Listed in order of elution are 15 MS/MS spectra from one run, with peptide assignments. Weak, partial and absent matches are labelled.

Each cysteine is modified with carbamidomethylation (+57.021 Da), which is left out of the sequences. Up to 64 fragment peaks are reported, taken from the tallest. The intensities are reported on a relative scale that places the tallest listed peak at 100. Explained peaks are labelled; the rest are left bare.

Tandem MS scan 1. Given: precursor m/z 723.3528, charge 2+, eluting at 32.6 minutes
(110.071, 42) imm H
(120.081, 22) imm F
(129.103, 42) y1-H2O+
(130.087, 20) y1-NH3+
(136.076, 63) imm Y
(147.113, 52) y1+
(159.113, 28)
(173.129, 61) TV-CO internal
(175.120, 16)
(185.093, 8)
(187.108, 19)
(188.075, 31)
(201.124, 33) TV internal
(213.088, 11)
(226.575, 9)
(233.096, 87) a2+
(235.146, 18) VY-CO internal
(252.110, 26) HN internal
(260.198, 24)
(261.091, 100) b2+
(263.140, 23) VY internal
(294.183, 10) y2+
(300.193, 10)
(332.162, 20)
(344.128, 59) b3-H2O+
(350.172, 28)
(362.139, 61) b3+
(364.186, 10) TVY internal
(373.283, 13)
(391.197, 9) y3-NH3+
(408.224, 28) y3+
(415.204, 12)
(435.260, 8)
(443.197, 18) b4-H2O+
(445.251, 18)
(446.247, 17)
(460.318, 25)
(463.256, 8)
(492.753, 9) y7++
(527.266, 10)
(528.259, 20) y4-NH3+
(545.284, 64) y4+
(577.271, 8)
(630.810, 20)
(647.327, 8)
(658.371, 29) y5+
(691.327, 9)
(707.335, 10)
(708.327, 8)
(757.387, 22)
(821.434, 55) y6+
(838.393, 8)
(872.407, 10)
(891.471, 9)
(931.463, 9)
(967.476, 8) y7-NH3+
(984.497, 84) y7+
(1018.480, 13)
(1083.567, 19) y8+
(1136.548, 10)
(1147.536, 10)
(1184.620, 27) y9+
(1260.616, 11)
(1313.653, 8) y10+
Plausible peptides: {"METVYYIHNFK picked at isotope +1": "99%"}

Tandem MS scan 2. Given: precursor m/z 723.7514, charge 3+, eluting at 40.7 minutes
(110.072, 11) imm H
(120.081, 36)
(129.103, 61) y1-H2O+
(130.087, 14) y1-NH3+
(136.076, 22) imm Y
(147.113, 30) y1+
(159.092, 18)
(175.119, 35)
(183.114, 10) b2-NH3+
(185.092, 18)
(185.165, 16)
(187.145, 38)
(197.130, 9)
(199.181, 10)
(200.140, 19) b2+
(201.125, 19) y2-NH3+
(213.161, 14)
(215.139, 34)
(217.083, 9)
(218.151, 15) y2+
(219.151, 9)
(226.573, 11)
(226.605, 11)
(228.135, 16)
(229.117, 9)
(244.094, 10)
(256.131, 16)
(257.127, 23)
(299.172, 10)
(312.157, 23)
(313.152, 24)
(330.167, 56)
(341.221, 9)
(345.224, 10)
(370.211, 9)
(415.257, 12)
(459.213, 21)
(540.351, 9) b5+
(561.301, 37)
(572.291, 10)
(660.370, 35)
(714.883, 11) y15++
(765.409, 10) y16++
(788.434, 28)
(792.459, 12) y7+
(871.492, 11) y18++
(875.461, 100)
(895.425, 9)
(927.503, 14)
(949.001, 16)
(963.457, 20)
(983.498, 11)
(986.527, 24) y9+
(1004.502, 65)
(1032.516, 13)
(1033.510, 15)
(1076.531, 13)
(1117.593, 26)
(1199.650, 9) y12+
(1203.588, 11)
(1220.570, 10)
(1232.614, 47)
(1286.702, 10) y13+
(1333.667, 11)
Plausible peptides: {"KANILVTAASGGVGHYAVQLAK picked at isotope +1": "98%"}

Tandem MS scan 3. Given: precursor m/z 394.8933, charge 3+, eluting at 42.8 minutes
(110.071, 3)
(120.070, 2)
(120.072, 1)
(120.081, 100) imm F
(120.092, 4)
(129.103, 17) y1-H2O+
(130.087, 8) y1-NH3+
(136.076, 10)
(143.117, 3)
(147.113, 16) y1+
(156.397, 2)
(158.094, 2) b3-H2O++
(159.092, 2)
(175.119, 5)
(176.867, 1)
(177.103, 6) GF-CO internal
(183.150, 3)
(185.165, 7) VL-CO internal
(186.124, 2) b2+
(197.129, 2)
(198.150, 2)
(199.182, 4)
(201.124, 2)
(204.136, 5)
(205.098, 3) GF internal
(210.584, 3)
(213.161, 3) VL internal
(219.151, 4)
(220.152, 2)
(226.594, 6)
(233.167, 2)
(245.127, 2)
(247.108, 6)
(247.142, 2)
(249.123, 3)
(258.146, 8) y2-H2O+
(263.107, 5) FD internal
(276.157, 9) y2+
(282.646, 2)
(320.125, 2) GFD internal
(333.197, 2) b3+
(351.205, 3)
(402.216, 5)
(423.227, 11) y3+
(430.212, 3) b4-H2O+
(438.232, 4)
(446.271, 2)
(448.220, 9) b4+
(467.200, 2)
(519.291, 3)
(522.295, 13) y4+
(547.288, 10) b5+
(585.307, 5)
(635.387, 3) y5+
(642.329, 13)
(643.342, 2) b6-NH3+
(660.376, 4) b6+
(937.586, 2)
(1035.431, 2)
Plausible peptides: {"KGFDVLVFEK picked at isotope +1": "99%"}

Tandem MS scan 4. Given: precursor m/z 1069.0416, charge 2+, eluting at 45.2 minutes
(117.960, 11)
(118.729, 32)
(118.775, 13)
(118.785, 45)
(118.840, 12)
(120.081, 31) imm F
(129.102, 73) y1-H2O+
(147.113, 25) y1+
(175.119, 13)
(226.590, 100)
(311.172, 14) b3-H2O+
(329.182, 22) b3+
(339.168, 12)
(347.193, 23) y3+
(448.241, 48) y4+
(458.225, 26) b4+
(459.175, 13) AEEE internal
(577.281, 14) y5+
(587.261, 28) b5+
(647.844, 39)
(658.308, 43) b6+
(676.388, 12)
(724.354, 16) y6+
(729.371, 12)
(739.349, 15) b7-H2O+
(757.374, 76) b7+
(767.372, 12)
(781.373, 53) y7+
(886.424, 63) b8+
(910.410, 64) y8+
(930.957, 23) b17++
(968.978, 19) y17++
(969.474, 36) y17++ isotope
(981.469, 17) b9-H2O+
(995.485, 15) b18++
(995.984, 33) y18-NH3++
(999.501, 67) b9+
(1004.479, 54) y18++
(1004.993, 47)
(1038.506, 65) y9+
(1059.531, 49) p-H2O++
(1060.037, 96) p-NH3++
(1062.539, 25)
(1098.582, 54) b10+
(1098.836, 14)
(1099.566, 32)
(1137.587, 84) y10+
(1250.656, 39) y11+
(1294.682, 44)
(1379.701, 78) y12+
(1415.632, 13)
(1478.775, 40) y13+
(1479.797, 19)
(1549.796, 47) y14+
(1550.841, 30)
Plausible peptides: {"KAEEEAVEIVKEGFETAEK picked at isotope +1": "99%"}

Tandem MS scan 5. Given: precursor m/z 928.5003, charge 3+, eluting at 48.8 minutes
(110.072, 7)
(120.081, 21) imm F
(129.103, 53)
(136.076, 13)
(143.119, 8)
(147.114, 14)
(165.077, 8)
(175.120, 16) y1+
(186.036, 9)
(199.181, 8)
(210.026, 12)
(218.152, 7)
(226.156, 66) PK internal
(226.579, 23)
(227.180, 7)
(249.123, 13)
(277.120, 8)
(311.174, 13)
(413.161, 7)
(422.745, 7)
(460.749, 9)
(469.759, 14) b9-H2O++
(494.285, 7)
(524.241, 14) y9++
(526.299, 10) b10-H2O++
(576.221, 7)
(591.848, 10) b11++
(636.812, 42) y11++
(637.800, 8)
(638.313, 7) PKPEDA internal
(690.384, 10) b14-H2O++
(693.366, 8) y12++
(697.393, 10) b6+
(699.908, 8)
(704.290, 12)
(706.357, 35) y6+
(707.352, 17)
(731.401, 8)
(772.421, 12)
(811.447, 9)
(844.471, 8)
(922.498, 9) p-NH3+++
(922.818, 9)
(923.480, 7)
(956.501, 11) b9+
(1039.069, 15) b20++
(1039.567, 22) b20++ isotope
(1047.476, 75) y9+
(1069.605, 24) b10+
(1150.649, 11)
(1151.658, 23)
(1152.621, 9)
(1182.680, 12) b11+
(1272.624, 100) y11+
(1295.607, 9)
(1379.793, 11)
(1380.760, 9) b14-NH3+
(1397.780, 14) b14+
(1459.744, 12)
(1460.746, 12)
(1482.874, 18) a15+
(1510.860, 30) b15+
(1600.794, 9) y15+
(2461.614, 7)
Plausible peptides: {"ARQEVLGTTIIGGTIPKPEDAPESFR picked at isotope +1": "90%"}

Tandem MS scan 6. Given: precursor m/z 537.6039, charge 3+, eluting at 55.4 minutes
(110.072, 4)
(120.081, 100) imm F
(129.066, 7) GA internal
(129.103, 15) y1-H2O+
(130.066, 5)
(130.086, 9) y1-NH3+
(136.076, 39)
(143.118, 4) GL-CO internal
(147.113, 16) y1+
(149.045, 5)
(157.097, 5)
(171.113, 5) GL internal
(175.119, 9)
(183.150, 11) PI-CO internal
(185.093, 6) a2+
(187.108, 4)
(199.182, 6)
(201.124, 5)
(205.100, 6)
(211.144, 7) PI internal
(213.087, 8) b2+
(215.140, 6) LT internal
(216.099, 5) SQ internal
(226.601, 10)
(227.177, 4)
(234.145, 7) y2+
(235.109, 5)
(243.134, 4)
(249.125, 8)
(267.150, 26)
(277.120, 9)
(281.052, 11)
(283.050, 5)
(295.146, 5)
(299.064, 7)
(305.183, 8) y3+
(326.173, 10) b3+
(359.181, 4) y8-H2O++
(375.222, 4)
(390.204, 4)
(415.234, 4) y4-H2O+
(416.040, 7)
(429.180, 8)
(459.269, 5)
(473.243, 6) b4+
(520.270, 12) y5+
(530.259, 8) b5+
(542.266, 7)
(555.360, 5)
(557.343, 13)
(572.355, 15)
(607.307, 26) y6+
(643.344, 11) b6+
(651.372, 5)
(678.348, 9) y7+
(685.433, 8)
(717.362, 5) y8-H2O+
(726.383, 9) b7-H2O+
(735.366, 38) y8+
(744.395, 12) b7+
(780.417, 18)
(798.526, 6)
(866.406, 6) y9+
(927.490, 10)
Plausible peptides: {"DPIFGLTMGASSQASK picked at isotope +1": "99%"}

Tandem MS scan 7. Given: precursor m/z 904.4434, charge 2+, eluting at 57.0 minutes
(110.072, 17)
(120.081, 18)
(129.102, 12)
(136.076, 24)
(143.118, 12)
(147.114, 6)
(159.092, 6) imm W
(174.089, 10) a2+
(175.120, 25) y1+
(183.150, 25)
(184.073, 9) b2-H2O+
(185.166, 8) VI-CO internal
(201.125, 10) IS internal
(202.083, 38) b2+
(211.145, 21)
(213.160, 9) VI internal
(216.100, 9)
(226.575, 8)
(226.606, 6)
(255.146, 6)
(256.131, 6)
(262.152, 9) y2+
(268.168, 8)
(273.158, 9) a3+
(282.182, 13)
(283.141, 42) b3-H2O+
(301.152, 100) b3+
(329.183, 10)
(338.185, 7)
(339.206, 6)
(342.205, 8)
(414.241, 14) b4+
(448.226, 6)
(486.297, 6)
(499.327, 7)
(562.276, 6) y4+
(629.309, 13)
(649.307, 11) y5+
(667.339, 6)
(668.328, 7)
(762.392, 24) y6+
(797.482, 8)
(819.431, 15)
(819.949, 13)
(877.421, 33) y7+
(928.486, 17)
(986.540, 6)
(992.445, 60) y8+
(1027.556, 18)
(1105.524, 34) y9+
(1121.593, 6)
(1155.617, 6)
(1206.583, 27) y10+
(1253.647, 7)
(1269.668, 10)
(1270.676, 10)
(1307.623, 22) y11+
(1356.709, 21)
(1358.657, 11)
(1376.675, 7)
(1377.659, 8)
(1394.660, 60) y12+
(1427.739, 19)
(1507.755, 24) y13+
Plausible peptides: {"NSVISTTLN(+0.98)DLSNWSR": "99%"}

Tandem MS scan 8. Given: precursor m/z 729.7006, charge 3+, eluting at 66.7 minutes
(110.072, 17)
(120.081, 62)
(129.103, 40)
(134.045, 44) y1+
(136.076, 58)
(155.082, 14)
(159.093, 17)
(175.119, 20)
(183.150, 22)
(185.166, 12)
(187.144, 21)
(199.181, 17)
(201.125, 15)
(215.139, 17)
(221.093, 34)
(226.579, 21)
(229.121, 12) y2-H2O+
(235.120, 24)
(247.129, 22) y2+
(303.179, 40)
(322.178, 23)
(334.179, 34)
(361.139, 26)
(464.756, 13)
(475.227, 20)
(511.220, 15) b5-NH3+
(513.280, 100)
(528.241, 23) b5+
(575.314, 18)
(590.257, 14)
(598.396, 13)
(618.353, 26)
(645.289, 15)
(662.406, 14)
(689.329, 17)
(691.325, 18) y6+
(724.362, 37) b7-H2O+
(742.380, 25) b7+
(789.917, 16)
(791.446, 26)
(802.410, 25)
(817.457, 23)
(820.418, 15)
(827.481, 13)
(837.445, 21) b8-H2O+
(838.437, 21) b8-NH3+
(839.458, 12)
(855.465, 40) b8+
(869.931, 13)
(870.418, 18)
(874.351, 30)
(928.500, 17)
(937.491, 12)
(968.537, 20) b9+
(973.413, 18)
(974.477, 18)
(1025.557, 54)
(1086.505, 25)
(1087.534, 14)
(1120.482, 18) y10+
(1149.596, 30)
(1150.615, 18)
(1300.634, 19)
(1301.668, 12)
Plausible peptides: {"IGNNEITILVNDAEKNSDID": "90%"}

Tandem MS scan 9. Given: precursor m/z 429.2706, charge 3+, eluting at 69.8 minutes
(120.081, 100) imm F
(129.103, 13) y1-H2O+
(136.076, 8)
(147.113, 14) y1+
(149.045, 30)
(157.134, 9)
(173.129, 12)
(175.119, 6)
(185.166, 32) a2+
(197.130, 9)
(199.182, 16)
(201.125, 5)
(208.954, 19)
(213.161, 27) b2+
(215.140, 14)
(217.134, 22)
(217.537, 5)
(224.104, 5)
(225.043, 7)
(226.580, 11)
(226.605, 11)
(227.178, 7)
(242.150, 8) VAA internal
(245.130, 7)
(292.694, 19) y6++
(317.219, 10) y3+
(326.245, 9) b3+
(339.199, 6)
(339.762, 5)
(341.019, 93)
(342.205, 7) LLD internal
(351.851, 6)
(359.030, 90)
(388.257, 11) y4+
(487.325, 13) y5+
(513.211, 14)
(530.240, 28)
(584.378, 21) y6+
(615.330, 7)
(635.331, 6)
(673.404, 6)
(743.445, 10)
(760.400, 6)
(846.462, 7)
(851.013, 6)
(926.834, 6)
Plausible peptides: {"IVLLDFPVAAVK picked at isotope +1": "99%"}

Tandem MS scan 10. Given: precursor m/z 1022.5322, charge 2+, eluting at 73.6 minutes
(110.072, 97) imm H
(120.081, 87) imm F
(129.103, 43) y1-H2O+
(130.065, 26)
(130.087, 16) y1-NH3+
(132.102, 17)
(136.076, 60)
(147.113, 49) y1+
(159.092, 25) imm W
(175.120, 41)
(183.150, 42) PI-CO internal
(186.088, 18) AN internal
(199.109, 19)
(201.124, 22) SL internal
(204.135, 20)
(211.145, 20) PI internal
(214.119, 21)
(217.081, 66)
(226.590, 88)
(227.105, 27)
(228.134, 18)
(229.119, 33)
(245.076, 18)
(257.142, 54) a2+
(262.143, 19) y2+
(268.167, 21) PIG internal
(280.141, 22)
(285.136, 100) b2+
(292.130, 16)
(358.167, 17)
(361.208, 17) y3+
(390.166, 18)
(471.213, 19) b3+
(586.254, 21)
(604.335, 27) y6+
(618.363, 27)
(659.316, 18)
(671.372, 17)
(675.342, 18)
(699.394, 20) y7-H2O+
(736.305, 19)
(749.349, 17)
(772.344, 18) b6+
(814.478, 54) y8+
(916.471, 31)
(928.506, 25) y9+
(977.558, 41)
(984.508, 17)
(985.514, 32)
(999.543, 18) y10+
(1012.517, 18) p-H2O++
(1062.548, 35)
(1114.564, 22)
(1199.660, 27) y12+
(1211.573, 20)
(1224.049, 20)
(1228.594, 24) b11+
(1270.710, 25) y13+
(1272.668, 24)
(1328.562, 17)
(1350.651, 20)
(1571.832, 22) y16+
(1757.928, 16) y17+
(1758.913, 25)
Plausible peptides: {"HFWDSVASLANPIGSVVDK picked at isotope +2": "99%"}

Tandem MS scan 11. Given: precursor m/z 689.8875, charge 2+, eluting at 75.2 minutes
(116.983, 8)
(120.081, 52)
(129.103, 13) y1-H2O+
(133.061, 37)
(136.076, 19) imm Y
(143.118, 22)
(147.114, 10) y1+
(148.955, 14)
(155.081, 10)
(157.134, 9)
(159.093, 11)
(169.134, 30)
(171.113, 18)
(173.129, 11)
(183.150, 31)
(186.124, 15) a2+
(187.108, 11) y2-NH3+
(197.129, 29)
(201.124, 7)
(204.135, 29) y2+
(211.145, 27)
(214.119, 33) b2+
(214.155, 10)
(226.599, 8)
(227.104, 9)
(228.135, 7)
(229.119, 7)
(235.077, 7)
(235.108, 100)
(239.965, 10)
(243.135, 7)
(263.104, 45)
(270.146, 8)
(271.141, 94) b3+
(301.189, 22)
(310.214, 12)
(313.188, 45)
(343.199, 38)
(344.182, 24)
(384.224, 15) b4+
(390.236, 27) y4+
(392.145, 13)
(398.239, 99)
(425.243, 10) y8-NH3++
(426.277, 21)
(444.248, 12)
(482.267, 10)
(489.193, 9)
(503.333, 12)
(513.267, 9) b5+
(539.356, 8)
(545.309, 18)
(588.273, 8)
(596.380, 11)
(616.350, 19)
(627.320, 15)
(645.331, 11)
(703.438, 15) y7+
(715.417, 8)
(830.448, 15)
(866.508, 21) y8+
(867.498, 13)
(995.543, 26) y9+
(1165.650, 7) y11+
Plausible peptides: {"(+43.01)-GLGLEYTVISVGK": "85%"}

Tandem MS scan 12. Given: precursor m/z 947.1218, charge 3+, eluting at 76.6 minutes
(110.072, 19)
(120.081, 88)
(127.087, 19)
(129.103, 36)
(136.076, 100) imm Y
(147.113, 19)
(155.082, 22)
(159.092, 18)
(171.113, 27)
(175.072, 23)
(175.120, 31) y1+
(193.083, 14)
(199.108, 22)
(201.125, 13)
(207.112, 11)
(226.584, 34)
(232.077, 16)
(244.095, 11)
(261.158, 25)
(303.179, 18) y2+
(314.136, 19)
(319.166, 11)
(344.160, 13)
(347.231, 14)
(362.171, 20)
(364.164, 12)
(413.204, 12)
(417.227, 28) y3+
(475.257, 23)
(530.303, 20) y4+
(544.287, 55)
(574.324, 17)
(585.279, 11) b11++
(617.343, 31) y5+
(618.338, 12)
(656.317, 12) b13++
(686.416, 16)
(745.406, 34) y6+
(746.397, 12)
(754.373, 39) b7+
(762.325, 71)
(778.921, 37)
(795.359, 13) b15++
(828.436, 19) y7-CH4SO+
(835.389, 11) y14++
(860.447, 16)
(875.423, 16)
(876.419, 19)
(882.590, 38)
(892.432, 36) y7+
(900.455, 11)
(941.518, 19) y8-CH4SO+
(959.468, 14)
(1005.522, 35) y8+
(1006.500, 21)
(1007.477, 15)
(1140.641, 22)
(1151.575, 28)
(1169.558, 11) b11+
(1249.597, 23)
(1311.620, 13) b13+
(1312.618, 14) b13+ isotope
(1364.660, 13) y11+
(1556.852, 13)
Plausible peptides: {"KDDPNAISQAEAAYDMLLM(+15.99)QSLNQR picked at isotope +1": "99%"}

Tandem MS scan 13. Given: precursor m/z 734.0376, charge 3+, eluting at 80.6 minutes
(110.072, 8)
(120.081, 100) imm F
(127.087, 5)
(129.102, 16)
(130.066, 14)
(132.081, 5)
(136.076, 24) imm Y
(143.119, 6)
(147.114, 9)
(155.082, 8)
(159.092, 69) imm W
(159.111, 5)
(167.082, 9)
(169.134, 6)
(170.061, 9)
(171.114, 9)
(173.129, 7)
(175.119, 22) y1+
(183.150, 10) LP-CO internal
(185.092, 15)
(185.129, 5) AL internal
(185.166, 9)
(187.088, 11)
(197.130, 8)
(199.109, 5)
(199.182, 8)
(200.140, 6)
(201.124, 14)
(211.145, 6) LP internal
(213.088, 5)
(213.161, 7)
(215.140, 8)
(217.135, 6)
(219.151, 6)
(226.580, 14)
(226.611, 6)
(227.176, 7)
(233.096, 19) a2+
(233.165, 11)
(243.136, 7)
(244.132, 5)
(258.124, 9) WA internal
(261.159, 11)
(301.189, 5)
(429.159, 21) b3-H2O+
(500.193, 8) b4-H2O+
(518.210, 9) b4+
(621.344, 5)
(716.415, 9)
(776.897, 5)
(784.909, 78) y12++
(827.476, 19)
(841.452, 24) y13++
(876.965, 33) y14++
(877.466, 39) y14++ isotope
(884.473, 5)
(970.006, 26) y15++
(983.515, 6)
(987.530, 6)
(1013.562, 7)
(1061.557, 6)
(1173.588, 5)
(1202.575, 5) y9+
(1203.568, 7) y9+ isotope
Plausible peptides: {"EMWALPIRPYGFWTFER picked at isotope +1": "90%"}

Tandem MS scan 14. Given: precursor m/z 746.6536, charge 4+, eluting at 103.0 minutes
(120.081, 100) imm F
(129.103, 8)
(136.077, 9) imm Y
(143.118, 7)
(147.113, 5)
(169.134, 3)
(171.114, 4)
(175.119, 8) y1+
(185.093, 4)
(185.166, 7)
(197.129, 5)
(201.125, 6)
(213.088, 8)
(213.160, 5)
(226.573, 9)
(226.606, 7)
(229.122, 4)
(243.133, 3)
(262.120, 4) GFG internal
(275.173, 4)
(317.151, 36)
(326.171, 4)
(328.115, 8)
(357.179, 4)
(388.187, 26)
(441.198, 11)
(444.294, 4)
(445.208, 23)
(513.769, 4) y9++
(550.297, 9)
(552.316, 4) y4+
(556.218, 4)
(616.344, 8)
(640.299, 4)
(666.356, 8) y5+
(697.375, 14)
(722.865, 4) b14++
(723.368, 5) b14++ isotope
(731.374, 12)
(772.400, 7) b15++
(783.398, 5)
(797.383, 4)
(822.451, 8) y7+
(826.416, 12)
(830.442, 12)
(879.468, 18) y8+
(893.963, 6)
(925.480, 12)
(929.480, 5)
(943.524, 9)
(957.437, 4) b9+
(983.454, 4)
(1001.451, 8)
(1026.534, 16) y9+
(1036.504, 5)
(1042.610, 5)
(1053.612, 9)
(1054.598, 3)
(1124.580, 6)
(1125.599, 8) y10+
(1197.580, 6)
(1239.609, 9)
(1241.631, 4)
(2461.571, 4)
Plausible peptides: {"DKHFDAGSVLLGFGVLEAVFGGVNTYLR picked at isotope +2": "90%"}

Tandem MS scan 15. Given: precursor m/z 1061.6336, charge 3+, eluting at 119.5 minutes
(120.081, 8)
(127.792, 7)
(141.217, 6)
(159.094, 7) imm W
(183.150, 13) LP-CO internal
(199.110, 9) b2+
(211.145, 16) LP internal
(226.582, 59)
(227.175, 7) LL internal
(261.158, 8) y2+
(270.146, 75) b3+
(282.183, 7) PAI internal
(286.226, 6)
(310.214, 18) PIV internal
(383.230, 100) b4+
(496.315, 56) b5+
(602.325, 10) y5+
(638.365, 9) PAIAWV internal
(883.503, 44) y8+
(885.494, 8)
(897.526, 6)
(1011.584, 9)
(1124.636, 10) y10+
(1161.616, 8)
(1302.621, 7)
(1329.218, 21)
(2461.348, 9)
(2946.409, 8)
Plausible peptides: {"(+27.99)-GLALLLPIVPAIAWVLYNILQPAINQVNK": "40%"}

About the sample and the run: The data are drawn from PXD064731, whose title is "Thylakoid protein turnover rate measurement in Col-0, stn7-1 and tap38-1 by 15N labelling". Sample species: Arabidopsis thaliana. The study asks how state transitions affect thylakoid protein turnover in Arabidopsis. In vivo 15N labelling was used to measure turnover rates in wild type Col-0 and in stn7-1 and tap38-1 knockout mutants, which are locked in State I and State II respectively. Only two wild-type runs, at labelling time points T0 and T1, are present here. Experimental condition: strain: Col-0; genotype: wild type; treatment: 15N metabolic labelling. The digest was prepared with trypsin. Fragmentation: HCD; instrument: Orbitrap Exploris 240.